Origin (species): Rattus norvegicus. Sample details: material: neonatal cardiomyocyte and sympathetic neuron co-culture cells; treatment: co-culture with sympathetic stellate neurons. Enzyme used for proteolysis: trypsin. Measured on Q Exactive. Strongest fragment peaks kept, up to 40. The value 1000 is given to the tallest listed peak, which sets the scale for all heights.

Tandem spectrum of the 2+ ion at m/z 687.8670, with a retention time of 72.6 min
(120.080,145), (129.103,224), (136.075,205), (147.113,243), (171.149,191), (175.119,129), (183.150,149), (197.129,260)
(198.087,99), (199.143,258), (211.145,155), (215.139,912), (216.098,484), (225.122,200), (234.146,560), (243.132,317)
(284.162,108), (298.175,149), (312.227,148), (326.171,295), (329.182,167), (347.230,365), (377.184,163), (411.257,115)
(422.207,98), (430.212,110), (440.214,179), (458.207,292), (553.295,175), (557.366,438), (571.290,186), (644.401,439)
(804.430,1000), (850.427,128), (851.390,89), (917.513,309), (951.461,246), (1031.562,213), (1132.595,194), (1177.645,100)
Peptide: ELTNIC[Carbamidomethyl]SPIISK
Conf.: very high
Alternative assignments: n/a
Chemical formula: C59H103N15O20S; Explained intensity: 74%; Bonds covered: 9 of 11; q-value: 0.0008; From protein: Heat shock 70 kDa protein 4 (Hspa4, O88600); Protein positions: 774-785; Precursor neutral mass: 1373.719 Da; Order not fixed by the main ion series: E1-L2, P8-I9
Identified fragments: 129.103 [y1-H2O] | 147.113 [y1] | 183.150 [int PI-CO] | 198.087 [int TN-H2O] | 211.145 [int PI] | 215.139 [a2] | 216.098 [int TN] | 225.122 [b2-H2O] | 234.146 [y2] | 243.132 [b2] | 298.175 [int SPI] | 326.171 [b3-H2O] | 329.182 [int LTN] | 347.230 [y3] | 440.214 [b4-H2O] | 458.207 [int IC[Carbamidomethyl]SP] | 553.295 [b5-H2O] | 557.366 [y5] | 644.401 [y6] | 804.430 [y7] | 917.513 [y8] | 1031.562 [y9] | 1132.595 [y10]